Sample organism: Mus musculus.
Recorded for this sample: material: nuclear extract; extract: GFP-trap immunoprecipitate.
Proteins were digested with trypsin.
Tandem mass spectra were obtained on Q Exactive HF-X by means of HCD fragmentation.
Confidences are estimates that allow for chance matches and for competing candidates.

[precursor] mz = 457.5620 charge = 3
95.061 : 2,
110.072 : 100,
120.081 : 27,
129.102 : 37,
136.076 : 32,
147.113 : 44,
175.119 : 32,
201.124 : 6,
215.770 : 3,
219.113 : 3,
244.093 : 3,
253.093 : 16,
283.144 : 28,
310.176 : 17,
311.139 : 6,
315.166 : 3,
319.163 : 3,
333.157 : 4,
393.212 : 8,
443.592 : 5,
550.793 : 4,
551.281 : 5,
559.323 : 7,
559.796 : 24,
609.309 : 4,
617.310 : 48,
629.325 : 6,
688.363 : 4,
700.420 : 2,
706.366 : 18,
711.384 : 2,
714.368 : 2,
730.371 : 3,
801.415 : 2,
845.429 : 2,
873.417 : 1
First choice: HDQQRPFTWR
Estimated confidence: near certain
Chemical formula: C61H87N21O16 | Theoretical neutral mass: 1369.6640 Da | Precursor error: +0.1 ppm | Explained intensity: 56% | Bonds covered: 5 of 9 | Organism: Mus musculus | Precursor neutral mass: 1369.664 Da | Order not fixed by the main ion series: Q3-R5, F7-W9
Ions assigned:
| m/z | ion |
|---|---|
| 110.072 | imm(H) |
| 617.310 | y9^2 |
| 175.119 | y1 |
| 120.081 | imm(F) |
| 559.796 | y8^2 |
| 706.366 | y5 |
| 253.093 | b2 |
| 551.281 | y8-NH3^2 |
| 609.309 | y4 |
| 688.363 | y5-H2O |
| 550.793 | y8-H2O^2 |
| 333.157 | b5^2 |
| 244.093 | int. DQ |